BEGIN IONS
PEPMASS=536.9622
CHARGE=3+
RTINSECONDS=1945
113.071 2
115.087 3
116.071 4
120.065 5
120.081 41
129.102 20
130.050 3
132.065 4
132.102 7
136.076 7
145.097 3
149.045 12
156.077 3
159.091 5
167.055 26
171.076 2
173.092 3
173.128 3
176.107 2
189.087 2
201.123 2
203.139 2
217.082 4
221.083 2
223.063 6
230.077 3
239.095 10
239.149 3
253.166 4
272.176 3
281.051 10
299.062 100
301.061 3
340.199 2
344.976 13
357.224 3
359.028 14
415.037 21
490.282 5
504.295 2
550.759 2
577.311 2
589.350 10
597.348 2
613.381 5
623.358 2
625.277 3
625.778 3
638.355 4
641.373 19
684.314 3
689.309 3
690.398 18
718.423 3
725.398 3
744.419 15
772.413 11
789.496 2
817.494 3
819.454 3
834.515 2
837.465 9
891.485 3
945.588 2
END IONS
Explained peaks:
mz,ion
132.102,y1
203.139,y2
490.282,y4
589.350,y5
690.398,y6
837.465,y7
641.373,b7
772.413,b8
638.355,b12++
819.454,y7-H2O
253.166,b2-NH3
623.358,b7-H2O
613.381,a7
744.419,a8
357.224,int TVR
504.295,int FTVR
120.081,immonium F
Sequence: IRVGGTGMFTVRMAL (99%)
PTMs: none; Mass error: +0.5 ppm; Explained intensity: 32%; Bonds covered: 8 of 14; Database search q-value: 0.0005; Source protein: Uromodulin (UMOD, P07911); Taxon: Homo sapiens; Precursor neutral mass: 1607.865 Da; Order not fixed by the main ion series: I1-G7

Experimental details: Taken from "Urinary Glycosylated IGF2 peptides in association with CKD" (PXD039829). Species sampled: Homo sapiens. Conditions of this sample: material: urine; method: CE-MS/MS, Orbitrap Velos, positive mode, HCD. No digest: the peptides were measured without adding a protease.